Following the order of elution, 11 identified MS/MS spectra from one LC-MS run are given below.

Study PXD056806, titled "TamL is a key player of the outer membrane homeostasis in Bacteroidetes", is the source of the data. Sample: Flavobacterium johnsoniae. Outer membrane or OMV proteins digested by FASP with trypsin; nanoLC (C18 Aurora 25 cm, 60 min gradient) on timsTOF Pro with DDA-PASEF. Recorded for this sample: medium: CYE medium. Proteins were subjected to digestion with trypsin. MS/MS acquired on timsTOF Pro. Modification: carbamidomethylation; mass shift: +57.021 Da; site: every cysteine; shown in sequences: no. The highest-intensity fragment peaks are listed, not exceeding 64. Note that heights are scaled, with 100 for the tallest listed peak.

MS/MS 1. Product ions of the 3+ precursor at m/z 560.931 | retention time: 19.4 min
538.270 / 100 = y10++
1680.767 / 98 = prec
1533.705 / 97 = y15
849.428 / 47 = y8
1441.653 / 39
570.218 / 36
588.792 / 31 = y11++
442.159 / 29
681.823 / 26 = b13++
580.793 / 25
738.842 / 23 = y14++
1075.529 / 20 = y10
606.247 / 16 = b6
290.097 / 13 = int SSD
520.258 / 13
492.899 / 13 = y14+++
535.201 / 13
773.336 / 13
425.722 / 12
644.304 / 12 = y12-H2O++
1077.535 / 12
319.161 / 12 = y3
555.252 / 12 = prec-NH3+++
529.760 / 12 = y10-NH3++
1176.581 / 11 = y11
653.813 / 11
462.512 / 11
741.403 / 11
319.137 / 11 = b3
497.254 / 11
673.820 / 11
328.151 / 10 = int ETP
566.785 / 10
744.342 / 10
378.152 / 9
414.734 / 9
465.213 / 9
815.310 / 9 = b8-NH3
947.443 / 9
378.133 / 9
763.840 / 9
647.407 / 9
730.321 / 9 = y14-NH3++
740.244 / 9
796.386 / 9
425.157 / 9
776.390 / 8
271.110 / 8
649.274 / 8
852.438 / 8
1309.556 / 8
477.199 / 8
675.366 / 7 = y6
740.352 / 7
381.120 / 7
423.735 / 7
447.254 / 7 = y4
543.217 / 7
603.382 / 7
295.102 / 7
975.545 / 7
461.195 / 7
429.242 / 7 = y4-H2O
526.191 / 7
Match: FGNGETPESSDLKGDK
ID confidence: 99%
Could also be: none close
Share of listed intensity explained: 56%; Cleavages seen: 9 of 15; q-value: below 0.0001; Protein: Arginine--tRNA ligase (argS, A5FND6); Protein's organism: Flavobacterium johnsoniae; Observed mass: 1679.771 Da

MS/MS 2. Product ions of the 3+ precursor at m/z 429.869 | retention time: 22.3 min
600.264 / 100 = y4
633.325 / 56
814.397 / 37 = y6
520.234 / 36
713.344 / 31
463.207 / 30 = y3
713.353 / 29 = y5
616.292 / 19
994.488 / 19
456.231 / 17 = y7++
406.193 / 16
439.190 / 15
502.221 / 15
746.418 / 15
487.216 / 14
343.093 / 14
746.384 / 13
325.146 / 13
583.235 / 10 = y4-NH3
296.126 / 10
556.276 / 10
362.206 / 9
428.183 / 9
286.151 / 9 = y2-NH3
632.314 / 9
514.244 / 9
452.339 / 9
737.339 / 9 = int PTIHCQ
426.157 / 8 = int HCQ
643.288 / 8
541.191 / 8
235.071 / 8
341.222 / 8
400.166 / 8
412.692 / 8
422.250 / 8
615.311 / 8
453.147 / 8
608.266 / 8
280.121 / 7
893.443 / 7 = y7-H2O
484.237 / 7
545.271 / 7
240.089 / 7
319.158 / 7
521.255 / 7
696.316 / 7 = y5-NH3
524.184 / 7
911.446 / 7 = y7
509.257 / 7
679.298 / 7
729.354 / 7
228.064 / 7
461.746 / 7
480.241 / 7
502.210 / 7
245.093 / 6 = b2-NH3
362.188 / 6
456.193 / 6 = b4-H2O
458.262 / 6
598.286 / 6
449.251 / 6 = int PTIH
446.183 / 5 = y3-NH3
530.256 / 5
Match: NFDPTIHCQR
ID confidence: 99%
Could also be: none close
Share of listed intensity explained: 35%; Cleavages seen: 5 of 9; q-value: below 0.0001; Protein: GTP cyclohydrolase (SAMN05444388_105167, A0A1M5NY42); Protein's organism: Flavobacterium johnsoniae; Observed mass: 1286.585 Da

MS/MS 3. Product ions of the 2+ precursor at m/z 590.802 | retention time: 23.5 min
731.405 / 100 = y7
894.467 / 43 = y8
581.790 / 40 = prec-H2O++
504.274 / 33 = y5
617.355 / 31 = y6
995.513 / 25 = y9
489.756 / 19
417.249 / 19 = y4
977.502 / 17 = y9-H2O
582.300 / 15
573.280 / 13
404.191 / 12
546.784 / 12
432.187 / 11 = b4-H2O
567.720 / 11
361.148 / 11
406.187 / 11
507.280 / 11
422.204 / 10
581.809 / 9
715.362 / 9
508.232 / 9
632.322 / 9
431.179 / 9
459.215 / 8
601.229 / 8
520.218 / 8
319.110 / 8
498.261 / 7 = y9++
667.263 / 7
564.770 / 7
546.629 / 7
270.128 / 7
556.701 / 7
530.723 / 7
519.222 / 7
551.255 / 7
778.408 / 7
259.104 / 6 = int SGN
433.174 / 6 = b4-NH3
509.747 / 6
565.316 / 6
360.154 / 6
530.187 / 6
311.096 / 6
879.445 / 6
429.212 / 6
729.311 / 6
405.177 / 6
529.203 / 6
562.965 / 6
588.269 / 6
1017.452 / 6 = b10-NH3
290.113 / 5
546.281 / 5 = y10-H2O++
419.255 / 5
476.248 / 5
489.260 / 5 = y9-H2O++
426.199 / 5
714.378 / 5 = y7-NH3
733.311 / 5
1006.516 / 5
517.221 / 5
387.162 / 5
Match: ANTYNLSGNVK
ID confidence: 99%
Could also be: none close
Share of listed intensity explained: 49%; Cleavages seen: 6 of 10; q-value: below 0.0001; Protein: Carbohydrate family 9 binding domain-like (SAMN05444388_101140, A0A1M5FWE4); Protein's organism: Flavobacterium johnsoniae; Observed mass: 1179.589 Da

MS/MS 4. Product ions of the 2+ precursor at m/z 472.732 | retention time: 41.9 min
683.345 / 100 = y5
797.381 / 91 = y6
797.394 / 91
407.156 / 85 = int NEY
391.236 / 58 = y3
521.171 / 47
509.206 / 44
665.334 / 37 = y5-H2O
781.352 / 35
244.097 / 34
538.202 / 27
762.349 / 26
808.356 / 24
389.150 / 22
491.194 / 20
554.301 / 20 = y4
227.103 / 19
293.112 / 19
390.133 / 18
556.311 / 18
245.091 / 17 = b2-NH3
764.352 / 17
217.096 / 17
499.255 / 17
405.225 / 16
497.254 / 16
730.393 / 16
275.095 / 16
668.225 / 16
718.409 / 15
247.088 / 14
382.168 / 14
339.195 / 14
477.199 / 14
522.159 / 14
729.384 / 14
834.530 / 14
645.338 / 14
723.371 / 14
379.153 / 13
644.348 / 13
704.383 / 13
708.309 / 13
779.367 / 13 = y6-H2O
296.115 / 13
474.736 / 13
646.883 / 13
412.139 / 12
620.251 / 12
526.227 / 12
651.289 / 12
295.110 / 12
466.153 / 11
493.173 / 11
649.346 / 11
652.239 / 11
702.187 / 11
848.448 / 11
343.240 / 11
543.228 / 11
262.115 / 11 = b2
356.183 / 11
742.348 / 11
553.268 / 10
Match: FNEYMLK
ID confidence: 99%
Could also be: none close
Share of listed intensity explained: 30%; Cleavages seen: 4 of 6; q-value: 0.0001; Protein: GTPase Der (der, A5FIR0); Protein's organism: Flavobacterium johnsoniae; Observed mass: 943.449 Da

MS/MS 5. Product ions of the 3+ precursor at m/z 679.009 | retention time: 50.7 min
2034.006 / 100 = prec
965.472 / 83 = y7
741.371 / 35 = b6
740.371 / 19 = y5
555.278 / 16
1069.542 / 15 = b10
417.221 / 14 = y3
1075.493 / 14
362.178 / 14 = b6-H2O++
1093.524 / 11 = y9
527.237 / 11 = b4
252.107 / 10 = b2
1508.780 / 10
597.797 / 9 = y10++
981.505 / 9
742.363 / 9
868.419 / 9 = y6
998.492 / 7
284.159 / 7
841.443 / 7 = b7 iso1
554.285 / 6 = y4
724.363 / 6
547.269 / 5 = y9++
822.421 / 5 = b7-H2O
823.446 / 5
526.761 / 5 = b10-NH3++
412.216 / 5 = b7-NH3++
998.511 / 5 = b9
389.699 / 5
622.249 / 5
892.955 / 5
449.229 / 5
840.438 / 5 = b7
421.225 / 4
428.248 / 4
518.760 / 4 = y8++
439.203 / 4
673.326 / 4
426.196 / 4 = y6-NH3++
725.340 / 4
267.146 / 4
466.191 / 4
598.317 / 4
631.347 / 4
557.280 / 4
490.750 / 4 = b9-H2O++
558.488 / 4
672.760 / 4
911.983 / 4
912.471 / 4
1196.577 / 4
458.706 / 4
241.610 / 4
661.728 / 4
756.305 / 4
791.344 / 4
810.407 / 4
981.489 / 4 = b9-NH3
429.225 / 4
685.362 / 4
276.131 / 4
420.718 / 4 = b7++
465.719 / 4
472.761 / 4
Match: HNFQLTVTGAPQWHNQR isolated at M+1
ID confidence: 90%
Could also be: none close
Share of listed intensity explained: 66%; Cleavages seen: 11 of 16; Observed mass: 2034.005 Da (M+1 peak)

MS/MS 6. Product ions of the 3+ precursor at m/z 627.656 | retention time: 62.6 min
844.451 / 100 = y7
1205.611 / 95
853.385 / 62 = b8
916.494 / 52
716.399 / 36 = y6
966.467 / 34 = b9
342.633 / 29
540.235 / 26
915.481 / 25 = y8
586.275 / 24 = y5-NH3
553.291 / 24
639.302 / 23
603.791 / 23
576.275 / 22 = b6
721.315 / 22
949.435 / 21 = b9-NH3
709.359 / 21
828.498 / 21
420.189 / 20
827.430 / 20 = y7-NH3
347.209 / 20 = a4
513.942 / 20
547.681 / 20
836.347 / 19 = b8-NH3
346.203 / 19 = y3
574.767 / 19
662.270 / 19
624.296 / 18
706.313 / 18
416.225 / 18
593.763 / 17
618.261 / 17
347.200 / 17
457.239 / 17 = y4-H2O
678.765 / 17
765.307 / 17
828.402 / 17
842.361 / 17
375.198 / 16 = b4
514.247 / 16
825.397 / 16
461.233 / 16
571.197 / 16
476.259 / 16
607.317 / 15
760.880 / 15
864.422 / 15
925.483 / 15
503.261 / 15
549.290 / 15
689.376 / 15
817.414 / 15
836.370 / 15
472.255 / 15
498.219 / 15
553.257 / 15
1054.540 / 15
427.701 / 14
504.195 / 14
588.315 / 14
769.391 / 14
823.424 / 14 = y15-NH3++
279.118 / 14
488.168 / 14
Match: AFGVSNYNIAQIQEAQK
ID confidence: 90%
Could also be: none close
Share of listed intensity explained: 32%; Cleavages seen: 7 of 16; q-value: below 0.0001; Protein: Predicted oxidoreductase (SAMN05444388_102144, A0A1M5ILV3); Protein's organism: Flavobacterium johnsoniae; Observed mass: 1879.946 Da

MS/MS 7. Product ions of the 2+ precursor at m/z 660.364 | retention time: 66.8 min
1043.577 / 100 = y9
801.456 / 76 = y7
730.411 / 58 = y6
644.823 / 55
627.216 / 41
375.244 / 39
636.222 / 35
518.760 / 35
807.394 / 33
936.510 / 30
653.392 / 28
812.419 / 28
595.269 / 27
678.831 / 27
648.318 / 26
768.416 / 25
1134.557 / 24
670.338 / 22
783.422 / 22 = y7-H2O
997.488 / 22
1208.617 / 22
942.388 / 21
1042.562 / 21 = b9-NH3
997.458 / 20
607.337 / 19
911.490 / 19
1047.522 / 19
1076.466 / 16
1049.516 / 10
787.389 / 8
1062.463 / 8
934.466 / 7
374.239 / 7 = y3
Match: IYELANEILNK
ID confidence: 90%
Could also be: none close
Share of listed intensity explained: 30%; Cleavages seen: 4 of 10; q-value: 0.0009; Protein: LysR family transcriptional regulator, regulator for metE and metH (SAMN05444388_10868, A0A1M5RAV1); Protein's organism: Flavobacterium johnsoniae; Observed mass: 1318.713 Da

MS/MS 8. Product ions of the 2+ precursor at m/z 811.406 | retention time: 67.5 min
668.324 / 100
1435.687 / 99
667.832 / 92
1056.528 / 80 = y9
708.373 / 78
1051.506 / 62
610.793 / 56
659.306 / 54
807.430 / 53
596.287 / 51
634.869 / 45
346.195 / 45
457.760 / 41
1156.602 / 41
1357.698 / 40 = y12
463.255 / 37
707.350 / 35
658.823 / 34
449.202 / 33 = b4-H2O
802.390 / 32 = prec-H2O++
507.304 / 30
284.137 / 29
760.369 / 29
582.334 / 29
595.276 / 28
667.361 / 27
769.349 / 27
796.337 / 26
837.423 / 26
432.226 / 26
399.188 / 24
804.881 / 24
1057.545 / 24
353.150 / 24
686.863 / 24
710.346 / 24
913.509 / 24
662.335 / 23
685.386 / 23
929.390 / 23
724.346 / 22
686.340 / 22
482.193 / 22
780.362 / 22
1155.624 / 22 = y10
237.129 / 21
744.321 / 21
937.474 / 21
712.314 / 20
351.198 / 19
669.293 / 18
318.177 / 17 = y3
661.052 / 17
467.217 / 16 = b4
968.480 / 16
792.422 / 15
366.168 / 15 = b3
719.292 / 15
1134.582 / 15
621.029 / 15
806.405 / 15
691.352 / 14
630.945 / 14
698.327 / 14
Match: TYTTVSYVIFEGNK
ID confidence: 90%
Could also be: none close
Share of listed intensity explained: 12%; Cleavages seen: 5 of 13; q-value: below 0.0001; Protein: Uncharacterized protein (Fjoh_2444, A5FH42); Protein's organism: Flavobacterium johnsoniae; Observed mass: 1620.797 Da

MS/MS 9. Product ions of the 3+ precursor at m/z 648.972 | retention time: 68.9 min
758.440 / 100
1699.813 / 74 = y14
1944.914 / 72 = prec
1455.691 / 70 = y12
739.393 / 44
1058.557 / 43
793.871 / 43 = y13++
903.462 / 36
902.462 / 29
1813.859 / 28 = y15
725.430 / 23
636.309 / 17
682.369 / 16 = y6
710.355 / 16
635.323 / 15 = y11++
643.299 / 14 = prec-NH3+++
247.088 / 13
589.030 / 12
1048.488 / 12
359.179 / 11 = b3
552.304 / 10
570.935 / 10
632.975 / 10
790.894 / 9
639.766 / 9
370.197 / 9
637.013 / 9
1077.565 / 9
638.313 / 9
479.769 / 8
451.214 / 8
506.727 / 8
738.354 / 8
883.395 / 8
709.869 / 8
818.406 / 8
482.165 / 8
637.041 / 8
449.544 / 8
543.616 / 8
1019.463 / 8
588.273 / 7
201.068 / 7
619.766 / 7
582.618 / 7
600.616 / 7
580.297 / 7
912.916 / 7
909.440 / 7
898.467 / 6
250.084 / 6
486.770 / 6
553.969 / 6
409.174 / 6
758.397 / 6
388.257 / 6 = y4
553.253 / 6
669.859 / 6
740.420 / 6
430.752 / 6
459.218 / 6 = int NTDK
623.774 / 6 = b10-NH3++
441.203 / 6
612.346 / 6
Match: MNLMWNTDKEYMAGLK
ID confidence: 90%
Could also be: none close
Share of listed intensity explained: 36%; Cleavages seen: 7 of 15; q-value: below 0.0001; Observed mass: 1943.894 Da

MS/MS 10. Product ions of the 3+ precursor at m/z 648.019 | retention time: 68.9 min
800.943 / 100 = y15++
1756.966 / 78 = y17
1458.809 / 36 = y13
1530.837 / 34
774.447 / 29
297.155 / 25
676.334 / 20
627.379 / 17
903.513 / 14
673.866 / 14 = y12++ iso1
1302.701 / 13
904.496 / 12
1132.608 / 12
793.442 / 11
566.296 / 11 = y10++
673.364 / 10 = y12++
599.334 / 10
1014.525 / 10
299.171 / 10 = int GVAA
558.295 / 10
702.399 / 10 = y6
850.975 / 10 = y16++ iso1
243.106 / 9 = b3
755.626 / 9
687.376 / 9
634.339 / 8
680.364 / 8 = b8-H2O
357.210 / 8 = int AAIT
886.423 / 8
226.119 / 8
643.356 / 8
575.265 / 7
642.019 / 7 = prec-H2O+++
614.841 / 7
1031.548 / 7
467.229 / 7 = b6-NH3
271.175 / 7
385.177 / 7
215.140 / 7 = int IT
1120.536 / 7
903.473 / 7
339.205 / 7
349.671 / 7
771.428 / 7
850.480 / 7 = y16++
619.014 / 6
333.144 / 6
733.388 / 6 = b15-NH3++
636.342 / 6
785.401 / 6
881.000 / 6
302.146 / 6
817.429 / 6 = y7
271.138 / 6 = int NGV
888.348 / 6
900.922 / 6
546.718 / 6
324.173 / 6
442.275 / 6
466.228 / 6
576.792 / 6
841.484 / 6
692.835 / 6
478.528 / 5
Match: ANGVAAITIKEGDELLEAK
ID confidence: 90%
Could also be: none close
Share of listed intensity explained: 45%; Cleavages seen: 8 of 18; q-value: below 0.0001; Protein: DNA gyrase subunit A (gyrA, A0A1J7BSC7); Protein's organism: Flavobacterium johnsoniae; Observed mass: 1941.035 Da

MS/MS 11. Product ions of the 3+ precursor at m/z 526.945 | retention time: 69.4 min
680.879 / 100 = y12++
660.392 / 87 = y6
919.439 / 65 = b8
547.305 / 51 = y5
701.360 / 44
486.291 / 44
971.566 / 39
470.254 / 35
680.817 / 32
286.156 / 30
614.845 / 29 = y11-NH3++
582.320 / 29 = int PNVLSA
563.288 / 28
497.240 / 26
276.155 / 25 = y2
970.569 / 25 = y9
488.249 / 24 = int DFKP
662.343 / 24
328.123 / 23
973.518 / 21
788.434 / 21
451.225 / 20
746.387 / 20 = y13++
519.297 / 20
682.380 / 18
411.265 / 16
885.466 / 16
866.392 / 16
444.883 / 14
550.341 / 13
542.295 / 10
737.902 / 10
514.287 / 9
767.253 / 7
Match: SMDFKPNVLSALEK
ID confidence: 90%
Could also be: none close
Share of listed intensity explained: 46%; Cleavages seen: 6 of 13; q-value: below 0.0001; Protein: DUF4403 family protein (SAMN05444388_101247, A0A1M5G568); Protein's organism: Flavobacterium johnsoniae; Observed mass: 1577.813 Da